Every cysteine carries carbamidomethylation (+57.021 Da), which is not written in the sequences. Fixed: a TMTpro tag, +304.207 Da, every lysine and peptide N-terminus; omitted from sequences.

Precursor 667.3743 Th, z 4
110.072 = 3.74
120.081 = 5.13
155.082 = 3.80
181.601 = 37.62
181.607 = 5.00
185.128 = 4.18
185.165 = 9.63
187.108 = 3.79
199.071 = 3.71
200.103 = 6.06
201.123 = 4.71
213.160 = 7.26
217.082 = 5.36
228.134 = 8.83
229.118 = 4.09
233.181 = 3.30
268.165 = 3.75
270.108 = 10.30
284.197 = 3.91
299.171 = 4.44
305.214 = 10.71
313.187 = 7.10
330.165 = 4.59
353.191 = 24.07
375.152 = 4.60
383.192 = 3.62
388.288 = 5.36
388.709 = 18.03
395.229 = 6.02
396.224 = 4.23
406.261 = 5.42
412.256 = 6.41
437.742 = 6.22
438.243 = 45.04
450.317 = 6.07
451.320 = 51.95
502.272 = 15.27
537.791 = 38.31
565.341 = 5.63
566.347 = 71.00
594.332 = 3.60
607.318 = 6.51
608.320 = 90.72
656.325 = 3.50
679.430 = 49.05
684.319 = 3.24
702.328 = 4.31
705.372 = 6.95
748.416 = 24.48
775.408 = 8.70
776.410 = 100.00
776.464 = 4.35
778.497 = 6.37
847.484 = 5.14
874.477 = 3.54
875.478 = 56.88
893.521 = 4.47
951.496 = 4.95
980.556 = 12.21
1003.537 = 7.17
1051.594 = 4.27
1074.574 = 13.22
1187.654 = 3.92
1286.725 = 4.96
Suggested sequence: TSDPAVQAIVLDTASDVLDK [99%]
Precursor error: +0.4 ppm
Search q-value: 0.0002
Protein match: Talin-1 (Tln1, P26039)
Stretches of unproven order: S2-D3, L11-T13
Peak assignments:
185.128: internal AI
185.165: internal IV-CO
199.071: internal DT-H2O
200.103: internal QA
201.123: internal LD-CO
213.160: internal IV
217.082: internal DT
228.134: internal VQ
229.118: internal LD
268.165: internal PAV
284.197: internal AIV
299.171: internal AVQ
305.214: intact tag
313.187: internal QAI
330.165: internal LDT
375.152: internal DTAS
383.192: internal DPAV
396.224: internal PAVQ
406.261: b1
412.256: internal VQAI
451.320: y1
566.347: y2
608.320: b3
679.430: y3
705.372: b4
748.416: a5
776.410: b5
778.497: y4
847.484: a6
875.478: b6
893.521: y5
980.556: y6
1003.537: b7
1051.594: y7
1074.574: b8
1187.654: b9
1286.725: b10

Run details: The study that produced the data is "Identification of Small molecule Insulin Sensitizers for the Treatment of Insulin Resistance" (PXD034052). Sample source (organism): Mus musculus. Conditions of this sample: multiplex: pooled TMTpro-16plex channels of mixed experimental conditions. Protease used: trypsin. The mass spectrometer used was Orbitrap Eclipse, with HCD as the fragmentation method.